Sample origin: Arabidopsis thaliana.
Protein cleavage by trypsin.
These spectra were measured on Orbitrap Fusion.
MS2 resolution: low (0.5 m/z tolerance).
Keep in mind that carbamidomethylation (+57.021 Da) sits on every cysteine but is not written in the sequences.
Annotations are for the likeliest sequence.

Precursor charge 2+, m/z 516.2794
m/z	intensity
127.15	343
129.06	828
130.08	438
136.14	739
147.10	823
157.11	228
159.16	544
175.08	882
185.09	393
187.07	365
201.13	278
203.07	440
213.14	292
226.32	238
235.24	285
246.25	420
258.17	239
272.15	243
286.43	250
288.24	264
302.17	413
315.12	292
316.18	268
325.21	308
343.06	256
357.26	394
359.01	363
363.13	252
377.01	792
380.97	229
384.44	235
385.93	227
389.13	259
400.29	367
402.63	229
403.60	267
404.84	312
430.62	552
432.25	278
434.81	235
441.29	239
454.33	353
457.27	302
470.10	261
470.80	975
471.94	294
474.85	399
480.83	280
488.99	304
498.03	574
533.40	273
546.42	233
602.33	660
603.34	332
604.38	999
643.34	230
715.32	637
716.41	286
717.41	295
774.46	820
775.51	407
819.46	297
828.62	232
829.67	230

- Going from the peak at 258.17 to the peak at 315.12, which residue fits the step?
  Gap of 56.95 observed, consistent with residue mass 57.02 for glycine (G).

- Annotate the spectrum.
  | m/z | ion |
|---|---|
| 129.06 | b2+ |
| 147.10 | y1+ |
| 159.16 | immonium W |
| 246.25 | y2+ |
| 258.17 | b3+ |
| 315.12 | b4+ |
| 432.25 | y3+ |
| 480.83 | y9++ |
| 533.40 | y4+ |
| 604.38 | y5+ |
| 717.41 | y6+ |
| 774.46 | y7+ |
| 775.51 | y7+ isotope |

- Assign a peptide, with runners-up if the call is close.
  AGEGLATWVK (prob. 99%)

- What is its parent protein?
  Amine oxidase [copper-containing] zeta, peroxisomal (CuAOzeta, Q8L866), residues 683 to 692; number of other genes with the same peptide: 1.

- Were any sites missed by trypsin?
  None.

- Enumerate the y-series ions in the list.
  y1, y2, y3, y4, y5, y6, y7 and y9.

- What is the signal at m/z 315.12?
  Assignment for m/z 315.12: b4+, i.e. the first 4 residues (AGEG), charge 1+.